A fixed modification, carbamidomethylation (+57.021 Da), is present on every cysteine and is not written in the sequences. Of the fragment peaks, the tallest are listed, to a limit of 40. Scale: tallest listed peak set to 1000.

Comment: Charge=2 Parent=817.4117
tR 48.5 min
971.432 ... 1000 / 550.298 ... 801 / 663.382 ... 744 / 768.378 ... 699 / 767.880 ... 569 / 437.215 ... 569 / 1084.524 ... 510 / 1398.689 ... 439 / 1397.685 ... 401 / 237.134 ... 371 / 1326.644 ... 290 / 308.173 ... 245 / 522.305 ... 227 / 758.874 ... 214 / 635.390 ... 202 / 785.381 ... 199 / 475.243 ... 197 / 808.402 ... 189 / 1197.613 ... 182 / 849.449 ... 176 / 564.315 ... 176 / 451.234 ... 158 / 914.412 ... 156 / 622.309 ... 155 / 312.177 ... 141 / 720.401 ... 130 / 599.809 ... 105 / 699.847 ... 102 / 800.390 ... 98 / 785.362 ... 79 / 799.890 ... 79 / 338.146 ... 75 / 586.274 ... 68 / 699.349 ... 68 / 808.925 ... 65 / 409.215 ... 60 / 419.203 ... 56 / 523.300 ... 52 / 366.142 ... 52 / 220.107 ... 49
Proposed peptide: VHAELLGEYFFH[+15.9949]R
How sure: 50%
Fragment ions: 971.432: y7, 550.298: b5, 663.382: b6, 768.378: y12++ isotope, 767.880: y12++, 437.215: b4, 1084.524: y8, 1398.689: y11 isotope, 1397.685: y11, 237.134: b2, 1326.644: y10, 308.173: b3, 522.305: a5, 758.874: y12-H2O++, 635.390: a6, 785.381: y5, 475.243: y3, 808.402: precursor-H2O++, 1197.613: y9, 849.449: b8, 451.234: internal HAEL, 914.412: y6, 622.309: y4, 720.401: b7, 699.847: y11++ isotope, 338.146: internal HAE, 699.349: y11++, 419.203: b4-H2O

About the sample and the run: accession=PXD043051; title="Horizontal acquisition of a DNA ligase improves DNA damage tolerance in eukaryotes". organism=Adineta vaga. Sample details: material: whole animal soluble protein extract. Peptides were produced with trypsin as the protease. These spectra were measured on timsTOF Pro.